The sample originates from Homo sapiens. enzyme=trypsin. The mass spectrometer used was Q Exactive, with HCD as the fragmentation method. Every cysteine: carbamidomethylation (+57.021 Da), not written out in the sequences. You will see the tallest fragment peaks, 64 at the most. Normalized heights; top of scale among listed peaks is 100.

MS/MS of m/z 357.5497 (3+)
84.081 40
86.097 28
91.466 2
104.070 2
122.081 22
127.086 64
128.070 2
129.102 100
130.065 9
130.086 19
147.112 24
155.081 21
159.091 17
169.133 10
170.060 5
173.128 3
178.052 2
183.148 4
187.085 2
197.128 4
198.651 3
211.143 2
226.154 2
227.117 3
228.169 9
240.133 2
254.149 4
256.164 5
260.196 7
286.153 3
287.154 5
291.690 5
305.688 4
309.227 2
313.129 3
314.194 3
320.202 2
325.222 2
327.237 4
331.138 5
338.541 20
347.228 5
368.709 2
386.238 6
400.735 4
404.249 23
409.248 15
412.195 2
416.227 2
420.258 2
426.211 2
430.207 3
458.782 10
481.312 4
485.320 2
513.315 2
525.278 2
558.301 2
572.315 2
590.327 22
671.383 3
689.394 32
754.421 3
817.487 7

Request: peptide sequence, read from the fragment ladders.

The precursor m/z of 357.5497 at charge 3+ translates to a neutral mass of 1069.627 Da.

y ladder from the C-terminus, baseline water + proton = 19.018:
y1 147.112: +128.094 = K
y2 260.196: +113.084 = L/I
y3 347.228: +87.032 = S
y4 404.249: +57.021 = G
y5 590.327: +186.078 = W
y6 689.394: +99.067 = V
y7 817.487: +128.093 = K
Difference between MH+ and the last y ion: 253.15 = a gap that may be P + R (this step gives no order)

b ions read from the N-terminal end; the starting point is a proton (1.007):
b2 155.081: +154.074 = a gap that may be G + P (this step gives no order)
b3 254.149: +99.068 = V
b5 481.312: +227.163 = a gap that may be K + V (this step gives no order)

These singly charged ions give only part of the sequence: <154.074>VKVWGSLK. L is written for L/I.

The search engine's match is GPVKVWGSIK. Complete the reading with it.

154.074 Da is GP, whose residues add up to 154.074.
The peptide's calculated mass is 1069.628 Da.

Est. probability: 0.99
Fragment matches:
ion	m/z
K-NH3 immonium	84.081
L/I immonium	86.097
a2	127.086
y1-H2O	129.102
y1-NH3	130.086
y1	147.112
b2	155.081
W immonium	159.091
internal PV-CO	169.133
internal PV	197.128
a3	226.154
internal VK	228.169
b3	254.149
y2	260.196
internal VW	286.153
y5-NH3^2	287.154
internal WGS-H2O	313.129
internal PVK	325.222
internal VKV	327.237
internal WGS	331.138
y9^3	338.541
y3	347.228
y4-H2O	386.238
y7-NH3^2	400.735
y4	404.249
y7^2	409.248
internal VWGS	430.207
y8^2	458.782
b5	481.312
internal VKVW	513.315
y5-H2O	572.315
y5	590.327
y6-H2O	671.383
y6	689.394
y7	817.487